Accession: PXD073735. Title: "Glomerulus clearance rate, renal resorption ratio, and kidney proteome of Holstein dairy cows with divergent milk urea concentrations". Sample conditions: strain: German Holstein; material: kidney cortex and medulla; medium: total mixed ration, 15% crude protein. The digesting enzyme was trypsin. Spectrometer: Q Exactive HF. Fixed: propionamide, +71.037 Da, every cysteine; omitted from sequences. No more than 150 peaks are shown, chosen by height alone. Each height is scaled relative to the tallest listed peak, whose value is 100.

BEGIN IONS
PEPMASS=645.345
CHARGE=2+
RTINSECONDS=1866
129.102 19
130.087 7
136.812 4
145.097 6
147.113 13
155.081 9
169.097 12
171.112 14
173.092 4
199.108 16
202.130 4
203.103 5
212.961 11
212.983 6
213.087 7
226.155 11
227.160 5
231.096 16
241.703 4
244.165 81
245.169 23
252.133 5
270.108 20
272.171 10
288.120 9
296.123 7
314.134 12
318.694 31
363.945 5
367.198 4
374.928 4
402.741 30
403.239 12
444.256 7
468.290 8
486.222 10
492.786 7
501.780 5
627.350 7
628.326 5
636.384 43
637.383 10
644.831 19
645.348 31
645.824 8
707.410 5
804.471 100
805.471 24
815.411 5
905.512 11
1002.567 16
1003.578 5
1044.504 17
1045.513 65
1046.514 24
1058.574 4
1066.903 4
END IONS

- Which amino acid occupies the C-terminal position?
  It is arginine (R).

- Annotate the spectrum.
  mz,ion
272.171,y(2)
468.290,y(4)
636.384,y(6)
318.694,y(6)²⁺
707.410,y(7)
804.471,y(8)
402.741,y(8)²⁺
905.512,y(9)
1002.567,y(10)
501.780,y(10)²⁺
173.092,b(2)
288.120,b(3)
486.222,b(5)
444.256,y(9)-H2O²⁺
492.786,y(10)-H2O²⁺
155.081,b(2)-H2O
270.108,b(3)-H2O
145.097,a(2)
645.348,precursor²⁺
169.097,int. PA
171.112,int. PT-CO
199.108,int. PT
213.087,int. DP
296.123,int. TDP-H2O
314.134,int. TDP
367.198,int. PTPA
403.239,y(8)²⁺ iso1
637.383,y(6) iso1
805.471,y(8) iso1
1003.578,y(10) iso1

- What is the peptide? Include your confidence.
  ATDPTPAPAPVPR
Conf.: 99%